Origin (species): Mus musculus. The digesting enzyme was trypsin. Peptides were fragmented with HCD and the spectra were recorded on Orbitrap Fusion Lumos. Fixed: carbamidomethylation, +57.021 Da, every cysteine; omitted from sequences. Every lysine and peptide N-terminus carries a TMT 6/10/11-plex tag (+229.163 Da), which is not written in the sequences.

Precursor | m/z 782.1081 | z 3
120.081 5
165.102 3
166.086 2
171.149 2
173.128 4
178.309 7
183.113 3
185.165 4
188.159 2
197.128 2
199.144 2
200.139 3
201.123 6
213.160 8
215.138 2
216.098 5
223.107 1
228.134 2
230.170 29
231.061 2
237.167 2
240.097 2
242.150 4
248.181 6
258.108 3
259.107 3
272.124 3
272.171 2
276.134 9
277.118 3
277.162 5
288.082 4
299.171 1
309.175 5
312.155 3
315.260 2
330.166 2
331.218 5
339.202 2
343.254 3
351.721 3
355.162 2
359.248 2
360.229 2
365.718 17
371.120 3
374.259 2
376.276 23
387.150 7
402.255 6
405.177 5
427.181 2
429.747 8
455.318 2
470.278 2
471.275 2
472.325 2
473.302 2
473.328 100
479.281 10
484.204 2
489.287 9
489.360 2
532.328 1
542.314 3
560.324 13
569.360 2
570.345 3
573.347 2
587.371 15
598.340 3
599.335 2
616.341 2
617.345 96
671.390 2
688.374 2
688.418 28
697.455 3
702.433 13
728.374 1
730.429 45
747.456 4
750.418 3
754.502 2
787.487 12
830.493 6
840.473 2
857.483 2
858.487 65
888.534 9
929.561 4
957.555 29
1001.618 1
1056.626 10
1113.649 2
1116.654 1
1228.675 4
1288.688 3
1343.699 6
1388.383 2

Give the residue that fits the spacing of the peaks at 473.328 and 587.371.
Observed difference: 114.043. Matching residue: asparagine (N). Residue mass: 114.043.

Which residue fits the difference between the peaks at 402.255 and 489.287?
The residue matching the gap of 87.032 is serine (S), residue mass 87.032.

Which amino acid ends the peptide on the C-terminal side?
K, that is, lysine.

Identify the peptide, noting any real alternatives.
TASAGIQVVGDDLTVTNPK (near certain)

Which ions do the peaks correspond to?
y1+ 376.276 | y2+ 473.328 | y2++ 237.167 | y3+ 587.371 | y4+ 688.418 | y5+ 787.487 | y6+ 888.534 | y7+ 1001.618 | y8+ 1116.654 | y9++ 616.341 | y10+ 1288.688 | b1+ 331.218 | b2+ 402.255 | b3+ 489.287 | b4+ 560.324 | b5+ 617.345 | b6+ 730.429 | b7+ 858.487 | b8+ 957.555 | b9+ 1056.626 | b10+ 1113.649 | b11+ 1228.675 | b12+ 1343.699 | y1-NH3+ 359.248 | y2-H2O+ 455.318 | y3-H2O+ 569.360 | y3-NH3+ 570.345 | y4-NH3+ 671.390 | b3-H2O+ 471.275 | b4-H2O+ 542.314 | b5-H2O+ 599.335 | b7-H2O+ 840.473 | a2+ 374.259 | a4+ 532.328 | a6+ 702.433 | a7+ 830.493 | a8+ 929.561 | int. VV-CO 171.149 | int. TV-CO 173.128 | int. TV-H2O 183.113 | int. LT-H2O 197.128 | int. VV 199.144 | int. QV-CO 200.139 | int. TV 201.123 | int. LT 215.138 | int. TN 216.098 | int. QV 228.134 | int. DD 231.061 | int. IQ 242.150 | int. VGD 272.124 | int. GDD 288.082 | int. GIQ 299.171 | int. DLT-H2O 312.155 | int. DLT 330.166 | int. VGDD 387.150 | cleaved tag 230.170

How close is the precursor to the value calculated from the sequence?
Theory gives m/z 782.1090; the error is then -1.1 ppm.

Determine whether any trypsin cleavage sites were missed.
Zero.

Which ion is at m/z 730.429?
The peak at m/z 730.429 belongs to b6+, i.e. the first 6 residues (TASAGI), charge 1+.

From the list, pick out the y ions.
y1, y2, y3, y4, y5, y6, y7, y8, y9 and y10.